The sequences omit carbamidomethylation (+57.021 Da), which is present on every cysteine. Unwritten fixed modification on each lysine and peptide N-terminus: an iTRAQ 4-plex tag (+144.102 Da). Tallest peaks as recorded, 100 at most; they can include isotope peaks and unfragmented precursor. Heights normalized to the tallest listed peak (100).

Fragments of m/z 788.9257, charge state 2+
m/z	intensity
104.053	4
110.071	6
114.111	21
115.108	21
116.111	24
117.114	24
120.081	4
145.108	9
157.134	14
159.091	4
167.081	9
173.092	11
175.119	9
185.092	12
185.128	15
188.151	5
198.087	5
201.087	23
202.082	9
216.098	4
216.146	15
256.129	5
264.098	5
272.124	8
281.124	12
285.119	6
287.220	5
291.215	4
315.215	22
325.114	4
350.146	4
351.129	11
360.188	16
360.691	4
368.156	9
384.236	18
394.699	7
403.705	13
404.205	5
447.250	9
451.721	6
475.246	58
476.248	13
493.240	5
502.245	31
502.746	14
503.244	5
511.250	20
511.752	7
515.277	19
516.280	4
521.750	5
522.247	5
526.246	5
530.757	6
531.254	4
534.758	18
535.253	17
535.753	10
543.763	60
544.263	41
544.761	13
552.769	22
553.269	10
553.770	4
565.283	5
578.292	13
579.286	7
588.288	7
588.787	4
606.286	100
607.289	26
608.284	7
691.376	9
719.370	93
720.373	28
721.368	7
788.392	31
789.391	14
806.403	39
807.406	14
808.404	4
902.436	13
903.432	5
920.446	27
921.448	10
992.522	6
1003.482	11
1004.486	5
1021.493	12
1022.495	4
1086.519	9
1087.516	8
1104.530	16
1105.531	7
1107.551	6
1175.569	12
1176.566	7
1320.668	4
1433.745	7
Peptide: LNVDEAFEQLVR
Confidence: 90%
Next best: none found
Formula: C67[13C]3H113N18[15N]O22 | Calculated monoisotopic mass: 1575.8379 Da | Share of listed intensity explained: 8% | Backbone bonds with an ion: 1 of 11 | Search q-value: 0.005 | Species: Mus musculus | Observed mass: 1575.837 Da | Stretches of unproven order: L1-V11
Assignments: y1 at 175.119, F immonium at 120.081, cleaved tag at 145.108, tag reporter at 114.111, tag reporter at 115.108, tag reporter at 116.111, tag reporter at 117.114

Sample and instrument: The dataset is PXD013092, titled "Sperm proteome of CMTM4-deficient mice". The sample originates from Mus musculus. The sample: material: sperm; itraq mix: Cmtm4 knockout and wild type. Digestion enzyme: trypsin. Instrument | Q Exactive.